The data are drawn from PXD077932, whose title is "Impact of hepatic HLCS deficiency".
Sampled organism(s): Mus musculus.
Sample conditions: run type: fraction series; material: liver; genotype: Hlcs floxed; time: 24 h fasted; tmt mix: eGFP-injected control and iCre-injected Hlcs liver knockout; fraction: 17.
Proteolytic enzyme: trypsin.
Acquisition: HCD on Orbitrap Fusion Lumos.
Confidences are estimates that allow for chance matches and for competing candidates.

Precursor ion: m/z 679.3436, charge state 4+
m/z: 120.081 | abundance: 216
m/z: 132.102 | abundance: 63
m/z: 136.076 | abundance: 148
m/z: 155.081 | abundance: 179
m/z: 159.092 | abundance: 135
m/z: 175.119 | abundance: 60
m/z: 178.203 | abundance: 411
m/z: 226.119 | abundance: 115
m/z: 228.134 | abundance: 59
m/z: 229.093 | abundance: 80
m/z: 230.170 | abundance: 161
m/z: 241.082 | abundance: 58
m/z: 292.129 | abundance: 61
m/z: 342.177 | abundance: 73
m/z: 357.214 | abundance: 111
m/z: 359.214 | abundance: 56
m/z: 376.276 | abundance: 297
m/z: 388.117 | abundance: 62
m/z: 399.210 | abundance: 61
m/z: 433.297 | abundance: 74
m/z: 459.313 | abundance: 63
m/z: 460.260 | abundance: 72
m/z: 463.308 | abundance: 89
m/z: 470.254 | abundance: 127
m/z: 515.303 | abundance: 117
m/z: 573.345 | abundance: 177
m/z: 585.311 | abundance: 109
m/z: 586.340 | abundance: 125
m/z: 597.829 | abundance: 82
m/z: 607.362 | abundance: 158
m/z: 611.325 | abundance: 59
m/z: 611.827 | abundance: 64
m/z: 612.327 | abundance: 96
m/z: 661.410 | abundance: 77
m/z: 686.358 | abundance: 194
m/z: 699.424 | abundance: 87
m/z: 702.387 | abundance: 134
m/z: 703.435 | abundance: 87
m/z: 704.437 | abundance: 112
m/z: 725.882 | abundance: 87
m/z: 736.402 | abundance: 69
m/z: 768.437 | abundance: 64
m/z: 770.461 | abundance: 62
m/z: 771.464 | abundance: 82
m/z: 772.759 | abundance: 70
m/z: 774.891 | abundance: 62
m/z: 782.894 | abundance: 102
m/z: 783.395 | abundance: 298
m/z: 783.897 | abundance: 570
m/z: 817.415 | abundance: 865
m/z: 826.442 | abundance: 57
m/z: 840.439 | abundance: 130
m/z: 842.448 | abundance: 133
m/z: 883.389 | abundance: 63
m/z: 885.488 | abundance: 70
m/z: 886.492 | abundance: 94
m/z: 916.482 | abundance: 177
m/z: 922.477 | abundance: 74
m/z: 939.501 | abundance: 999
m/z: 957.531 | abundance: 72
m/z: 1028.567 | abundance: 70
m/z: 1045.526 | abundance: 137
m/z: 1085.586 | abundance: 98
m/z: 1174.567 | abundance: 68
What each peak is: 175.119 is y1, 230.170 is tag ion, 342.177 is internal-LNN, 359.214 is b1, 399.210 is y3, 460.260 is b2, 470.254 is y9^2, 573.345 is b3, 585.311 is y5, 686.358 is y6, 702.387 is b4, 817.415 is b5, 842.448 is y8, 916.482 is b6, 922.477 is y9-NH3, 939.501 is y9, 1045.526 is b7, 1174.567 is b8
Ranking:
- [+229.1629]-ETIEDVEEM[+15.9949]LNNLPGVTSVHSR, probability 0.99
Mods: a TMT 6/10/11-plex tag on the N-terminus and oxidation on M9
Chemical formula: C111[13C]4H189N30[15N]O42S
Share of listed intensity explained: 40%
Backbone bonds with an ion: 14 of 21
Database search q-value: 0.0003
Species: Mus musculus
Residues whose order the peaks leave open: M9-L13, G15-V16, S18-V19, H20-S21